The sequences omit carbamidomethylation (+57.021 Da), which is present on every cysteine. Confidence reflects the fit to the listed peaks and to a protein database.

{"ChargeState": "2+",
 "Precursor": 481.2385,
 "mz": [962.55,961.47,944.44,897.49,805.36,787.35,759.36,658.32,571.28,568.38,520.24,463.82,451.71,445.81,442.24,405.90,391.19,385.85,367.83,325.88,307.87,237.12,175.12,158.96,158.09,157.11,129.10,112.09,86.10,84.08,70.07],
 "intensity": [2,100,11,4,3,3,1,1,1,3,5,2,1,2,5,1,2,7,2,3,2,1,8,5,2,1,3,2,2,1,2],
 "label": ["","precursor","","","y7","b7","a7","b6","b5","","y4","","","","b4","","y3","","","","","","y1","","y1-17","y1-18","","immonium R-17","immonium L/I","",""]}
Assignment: RGLDESER (prob. 99%)
Molecular formula: C37H64N14O16
Monoisotopic mass: 960.4625 Da
Precursor error: -0.0 ppm
Protein: Putative iron/lead transporter (NVIE_013460, A0A060HJ83)
Organism: Nitrososphaera viennensis
Stretches of unproven order: G2-D4

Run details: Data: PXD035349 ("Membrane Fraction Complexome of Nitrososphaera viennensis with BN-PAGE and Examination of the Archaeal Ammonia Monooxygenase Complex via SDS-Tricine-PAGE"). Sample from Nitrososphaera viennensis EN76. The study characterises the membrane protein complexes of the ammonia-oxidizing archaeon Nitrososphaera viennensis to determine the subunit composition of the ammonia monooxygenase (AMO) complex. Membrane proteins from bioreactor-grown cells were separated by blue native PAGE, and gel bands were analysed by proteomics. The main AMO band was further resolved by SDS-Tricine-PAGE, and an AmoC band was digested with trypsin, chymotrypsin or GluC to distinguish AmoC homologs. The sample: strain: EN76; material: membrane fraction; medium: freshwater medium with ammonium chloride and pyruvate; setting: continuous bioreactor culture; extract: n-dodecyl-beta-D-maltoside solubilised membrane proteins, gel bands. Enzyme used for proteolysis: trypsin. Data were collected on Q Exactive HF. Processing: isotope clusters collapsed and converted to charge 1; other peaks left as measured.